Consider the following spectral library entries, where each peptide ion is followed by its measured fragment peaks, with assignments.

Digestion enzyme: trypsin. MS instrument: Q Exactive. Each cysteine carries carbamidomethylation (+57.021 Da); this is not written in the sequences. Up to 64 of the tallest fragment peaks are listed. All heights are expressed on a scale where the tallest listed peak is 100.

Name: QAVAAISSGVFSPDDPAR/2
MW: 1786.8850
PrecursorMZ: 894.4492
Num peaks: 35
172.109 10 a2
175.120 24 y1
176.020 9
178.054 26
200.104 40 b2
210.027 61
257.952 7
282.147 8 b3-17
299.174 43 b3
342.178 11
343.211 100 y3
352.202 10 b4-18
353.185 36 b4-17
370.212 10 b4
393.979 11
396.227 8
424.222 41 b5-17
440.179 9
441.250 28 b5
458.240 7 y4
670.323 9 y6
757.356 28 y7
803.424 14
805.423 8
885.456 24 precursor-18^2+
904.419 40 y8
905.434 11
1060.522 35 y10
1147.538 27 y11
1162.637 8
1234.579 99 y12
1347.671 40 y13
1418.696 13 y14
1489.737 27 y15
1658.959 9
Certainty: 0.99

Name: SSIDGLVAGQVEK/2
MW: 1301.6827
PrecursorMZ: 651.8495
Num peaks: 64
92.017 14
104.054 11
110.072 10
120.081 39
129.103 28 y1-18
134.994 13
143.119 15
147.077 13 a2
147.114 19 y1
175.072 27 b2
175.120 11
176.021 11
178.054 15
185.129 21
201.088 13
201.125 11
210.026 100
219.150 24
229.119 17
230.008 10
241.998 24
243.508 40
244.505 6
249.990 14
257.125 10 int AGQ
258.147 6 y2-18
270.147 28 b3-18
273.025 11
276.157 13 y2
281.961 13
286.142 21 int IDG
294.465 11
299.972 12
348.952 14
349.024 56
349.447 12
350.023 31
355.070 6
356.194 6 int VAGQ
359.030 26
360.534 16
375.225 16 y3
385.212 6 int DGLV
403.179 11 b4
442.195 10 b5-18
488.318 13
513.936 27
515.932 15
545.904 11
560.305 42 y5
623.349 11
631.344 75 y6
631.985 10
646.393 23
717.412 11
730.414 82 y7
788.447 13
843.504 18 y8
900.521 49 y9
901.512 11
919.487 14
1015.545 65 y10
1119.550 13
1128.604 11
Certainty: 0.99